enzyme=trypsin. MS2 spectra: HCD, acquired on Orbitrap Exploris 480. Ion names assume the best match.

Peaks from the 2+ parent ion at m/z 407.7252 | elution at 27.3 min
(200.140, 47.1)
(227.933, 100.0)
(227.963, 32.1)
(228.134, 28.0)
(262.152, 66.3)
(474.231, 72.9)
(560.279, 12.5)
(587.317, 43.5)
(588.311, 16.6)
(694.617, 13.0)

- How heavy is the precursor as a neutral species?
  Evaluating 2 × (m/z − 1.00728) gives 813.436 Da.

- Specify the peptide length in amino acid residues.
  Number of residues: 7.

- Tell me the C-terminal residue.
  R (arginine).

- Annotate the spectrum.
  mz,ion
262.152,y(2)
474.231,y(4)
587.317,y(5)
228.134,b(2)
200.140,a(2)

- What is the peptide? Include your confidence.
  NLLPDSR [fairly high, 95%]

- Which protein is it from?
  Coronin (Coro1b, G5BSA5, Heterocephalus glaber), residues 410 to 416.

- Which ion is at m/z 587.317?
  m/z 587.317 is y(5): the last 5 residues (LPDSR), charge 1+.

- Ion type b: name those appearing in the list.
  b2.